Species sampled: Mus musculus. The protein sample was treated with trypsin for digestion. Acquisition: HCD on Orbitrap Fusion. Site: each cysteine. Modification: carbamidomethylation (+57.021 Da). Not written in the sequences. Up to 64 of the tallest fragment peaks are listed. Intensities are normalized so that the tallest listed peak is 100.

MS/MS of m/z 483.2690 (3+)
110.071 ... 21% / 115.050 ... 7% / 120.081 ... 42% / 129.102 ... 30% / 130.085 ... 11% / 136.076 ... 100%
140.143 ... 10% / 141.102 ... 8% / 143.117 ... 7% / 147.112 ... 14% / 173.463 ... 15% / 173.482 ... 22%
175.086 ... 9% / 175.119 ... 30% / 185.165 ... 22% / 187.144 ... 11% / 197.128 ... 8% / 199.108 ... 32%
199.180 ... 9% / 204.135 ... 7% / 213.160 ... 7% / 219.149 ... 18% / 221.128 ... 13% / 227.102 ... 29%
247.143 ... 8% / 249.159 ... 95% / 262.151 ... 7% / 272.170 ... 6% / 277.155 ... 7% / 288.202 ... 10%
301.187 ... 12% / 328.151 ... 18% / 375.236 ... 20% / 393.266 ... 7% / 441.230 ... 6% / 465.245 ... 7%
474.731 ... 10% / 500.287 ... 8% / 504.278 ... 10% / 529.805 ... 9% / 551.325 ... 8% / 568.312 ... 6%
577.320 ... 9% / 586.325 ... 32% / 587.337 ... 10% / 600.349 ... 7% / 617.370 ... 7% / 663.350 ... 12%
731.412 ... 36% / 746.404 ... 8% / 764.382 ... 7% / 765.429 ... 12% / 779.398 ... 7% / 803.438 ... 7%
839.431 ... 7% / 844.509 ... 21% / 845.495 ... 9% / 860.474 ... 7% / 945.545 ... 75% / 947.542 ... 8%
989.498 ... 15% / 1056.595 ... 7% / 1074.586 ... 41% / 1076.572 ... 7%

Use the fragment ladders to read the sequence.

Precursor neutral mass is 1446.785 Da (m/z 483.2690, charge state 3+).

y ladder (C-terminus first), start = water + proton (19.018):
y1 175.119: +156.101 = R
y2 288.202: +113.083 = L/I
y3 375.236: +87.034 = S
y? 617.370: +242.134 = tentatively E + L/I, or K + N, order unknown
y? 731.412: +114.042 = N
y? 844.509: +113.097 = L/I
y? 945.545: +101.036 = T
y? 1074.586: +129.041 = E
The whole peptide (MH+) lies 373.21 above the last y ion, matching a gap of unknown composition

Combined: <gap 373.21>ETLN<gap 242.134>SLR. These steps give only the mass of each gap. L stands for leucine or isoleucine, which have the same mass.

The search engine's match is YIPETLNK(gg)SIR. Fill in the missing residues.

YIP weighs 373.200, for the gap of 373.21.
K(gg) weighs 242.138, for the gap of 242.134.
Peptide mass: 1446.783 Da (calculated).

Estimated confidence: 0.99
Ions assigned:
| m/z | ion |
|---|---|
| 175.119 | y1 |
| 288.202 | y2 |
| 375.236 | y3 |
| 617.370 | y4 |
| 731.412 | y5 |
| 844.509 | y6 |
| 945.545 | y7 |
| 1074.586 | y8 |
| 586.325 | y9(2+) |
| 277.155 | b2 |
| 600.349 | y4-NH3 |
| 1056.595 | y8-H2O |
| 577.320 | y9-H2O(2+) |
| 249.159 | a2 |
| 199.108 | internal PE-CO |
| 227.102 | internal PE |
| 328.151 | internal PET |
| 136.076 | imm. Y |